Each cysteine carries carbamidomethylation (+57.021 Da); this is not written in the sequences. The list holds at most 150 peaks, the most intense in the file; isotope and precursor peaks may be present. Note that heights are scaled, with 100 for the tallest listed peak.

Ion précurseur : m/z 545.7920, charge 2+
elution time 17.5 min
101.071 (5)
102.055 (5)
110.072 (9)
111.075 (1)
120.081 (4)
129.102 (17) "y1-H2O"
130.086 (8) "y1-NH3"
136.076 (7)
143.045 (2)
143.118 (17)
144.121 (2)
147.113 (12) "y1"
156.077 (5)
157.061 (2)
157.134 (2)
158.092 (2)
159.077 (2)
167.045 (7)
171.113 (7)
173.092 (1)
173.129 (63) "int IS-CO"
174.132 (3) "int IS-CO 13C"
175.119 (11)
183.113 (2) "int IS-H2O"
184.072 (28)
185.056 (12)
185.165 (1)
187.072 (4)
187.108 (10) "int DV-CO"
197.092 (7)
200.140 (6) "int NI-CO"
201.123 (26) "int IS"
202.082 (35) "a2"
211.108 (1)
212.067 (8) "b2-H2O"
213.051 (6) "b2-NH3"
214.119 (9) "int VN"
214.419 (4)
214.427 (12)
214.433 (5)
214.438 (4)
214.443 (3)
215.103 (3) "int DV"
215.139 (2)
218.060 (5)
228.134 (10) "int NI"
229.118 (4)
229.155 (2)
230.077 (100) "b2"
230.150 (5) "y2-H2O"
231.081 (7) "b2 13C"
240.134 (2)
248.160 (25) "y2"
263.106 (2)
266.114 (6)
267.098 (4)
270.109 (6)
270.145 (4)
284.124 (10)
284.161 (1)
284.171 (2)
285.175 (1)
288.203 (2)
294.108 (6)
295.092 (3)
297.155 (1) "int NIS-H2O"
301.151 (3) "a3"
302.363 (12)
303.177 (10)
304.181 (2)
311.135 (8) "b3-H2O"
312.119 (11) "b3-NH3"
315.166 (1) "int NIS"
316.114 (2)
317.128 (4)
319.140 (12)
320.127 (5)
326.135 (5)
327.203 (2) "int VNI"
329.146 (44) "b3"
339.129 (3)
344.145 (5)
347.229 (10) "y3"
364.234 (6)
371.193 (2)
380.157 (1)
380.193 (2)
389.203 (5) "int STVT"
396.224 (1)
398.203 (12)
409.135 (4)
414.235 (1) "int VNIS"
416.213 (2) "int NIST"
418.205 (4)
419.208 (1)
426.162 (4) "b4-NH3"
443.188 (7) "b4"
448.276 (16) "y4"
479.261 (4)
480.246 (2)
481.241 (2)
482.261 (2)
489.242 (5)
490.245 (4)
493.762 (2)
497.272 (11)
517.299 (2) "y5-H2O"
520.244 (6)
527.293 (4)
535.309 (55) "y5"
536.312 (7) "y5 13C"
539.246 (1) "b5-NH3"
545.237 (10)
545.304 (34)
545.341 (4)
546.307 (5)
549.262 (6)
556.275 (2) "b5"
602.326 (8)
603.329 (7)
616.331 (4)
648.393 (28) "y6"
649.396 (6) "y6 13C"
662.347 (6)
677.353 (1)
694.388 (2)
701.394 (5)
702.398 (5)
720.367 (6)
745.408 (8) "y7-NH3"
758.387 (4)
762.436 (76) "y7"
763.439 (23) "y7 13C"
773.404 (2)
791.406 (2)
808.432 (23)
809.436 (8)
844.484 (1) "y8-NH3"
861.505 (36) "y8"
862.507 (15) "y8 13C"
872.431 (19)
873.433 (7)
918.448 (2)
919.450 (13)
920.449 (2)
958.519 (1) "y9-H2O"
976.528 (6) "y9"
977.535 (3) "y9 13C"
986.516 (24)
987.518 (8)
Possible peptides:
* NDVNISTVTK (firm, 99%)
Modified residues: none
Calculated monoisotopic mass: 1089.5666 Da
Error: +2.6 ppm
Cleavages seen: 9 of 9
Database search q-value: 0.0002
Precursor neutral mass: 1089.569 Da
Peptide ends: one end was not made by the enzyme

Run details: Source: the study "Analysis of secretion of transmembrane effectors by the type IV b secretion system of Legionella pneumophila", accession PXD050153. The analysed material came from Legionella pneumophila. Protein cleavage by trypsin. The mass spectrometer used was Q Exactive, with HCD as the fragmentation method.